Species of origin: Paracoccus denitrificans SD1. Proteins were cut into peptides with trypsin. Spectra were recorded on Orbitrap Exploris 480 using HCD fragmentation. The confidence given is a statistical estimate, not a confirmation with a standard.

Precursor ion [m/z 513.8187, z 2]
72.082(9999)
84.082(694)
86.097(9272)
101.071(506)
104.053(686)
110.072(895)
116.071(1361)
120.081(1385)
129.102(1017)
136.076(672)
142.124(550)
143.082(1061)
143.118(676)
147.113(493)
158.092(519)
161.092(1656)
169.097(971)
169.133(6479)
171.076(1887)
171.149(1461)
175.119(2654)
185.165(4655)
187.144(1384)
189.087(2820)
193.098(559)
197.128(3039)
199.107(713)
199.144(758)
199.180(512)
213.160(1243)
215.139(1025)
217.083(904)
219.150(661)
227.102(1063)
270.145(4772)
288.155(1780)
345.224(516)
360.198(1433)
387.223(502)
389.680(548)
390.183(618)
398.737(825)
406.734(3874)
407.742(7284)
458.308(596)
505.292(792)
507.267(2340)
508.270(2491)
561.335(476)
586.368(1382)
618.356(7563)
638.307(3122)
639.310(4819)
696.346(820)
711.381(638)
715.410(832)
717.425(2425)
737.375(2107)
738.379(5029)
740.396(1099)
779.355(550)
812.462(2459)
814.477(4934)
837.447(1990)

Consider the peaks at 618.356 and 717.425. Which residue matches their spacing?
The gap amounts to 99.069; the matching residue is valine (V) at residue mass 99.068.

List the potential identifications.
VIPVGTTALR [high]

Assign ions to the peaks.
72.082 → V immonium
86.097 → L/I immonium
158.092 → y1-17
175.119 → y1
185.165 → a2
213.160 → b2
387.223 → internal TTAL
398.737 → y8-18^2
407.742 → y8^2
561.335 → y5
618.356 → y6
717.425 → y7
814.477 → y8

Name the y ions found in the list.
y1, y5, y6, y7 and y8.